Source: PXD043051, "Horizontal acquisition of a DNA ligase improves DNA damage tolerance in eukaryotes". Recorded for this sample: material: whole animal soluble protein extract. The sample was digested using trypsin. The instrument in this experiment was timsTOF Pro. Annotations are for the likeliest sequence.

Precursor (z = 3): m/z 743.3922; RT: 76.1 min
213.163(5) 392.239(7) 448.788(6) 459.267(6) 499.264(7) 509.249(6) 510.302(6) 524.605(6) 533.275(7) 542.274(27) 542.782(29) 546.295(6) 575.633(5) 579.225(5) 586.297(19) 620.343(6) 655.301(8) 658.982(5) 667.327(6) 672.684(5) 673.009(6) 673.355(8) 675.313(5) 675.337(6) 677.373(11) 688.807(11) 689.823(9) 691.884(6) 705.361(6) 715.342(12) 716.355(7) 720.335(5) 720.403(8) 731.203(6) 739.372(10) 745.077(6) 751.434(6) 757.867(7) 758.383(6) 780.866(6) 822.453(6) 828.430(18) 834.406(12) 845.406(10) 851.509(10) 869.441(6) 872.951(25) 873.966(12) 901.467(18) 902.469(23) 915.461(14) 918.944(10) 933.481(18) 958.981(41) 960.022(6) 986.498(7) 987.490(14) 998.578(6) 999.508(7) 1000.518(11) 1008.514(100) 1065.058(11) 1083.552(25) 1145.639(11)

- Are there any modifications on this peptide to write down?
  Negative.

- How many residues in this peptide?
  21 residues long.

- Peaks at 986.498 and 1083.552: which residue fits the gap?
  gap=97.054; residue=proline (P); residue mass=97.053

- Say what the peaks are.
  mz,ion
586.297,y(4)
715.342,y(5) +E
828.430,y(6) +L
915.461,y(7) +S
986.498,y(8) +A
1083.552,y(9) +P
542.274,y(9)(2+)
739.372,y(13)(2+)
872.951,y(16)(2+) +PGI
901.467,y(17)(2+) +G
958.981,y(18)(2+) +D
1008.514,y(19)(2+) +V
672.684,y(19)(3+)
1065.058,y(20)(2+) +I
213.163,b(2) +VI
751.434,b(8)
1145.639,b(12)
533.275,y(9)-H2O(2+)
999.508,y(19)-H2O(2+)
620.343,b(7)-H2O
691.884,b(15)-H2O(2+)

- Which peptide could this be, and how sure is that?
  VIVDGPGIHSGIPASLETYFR - high, 99%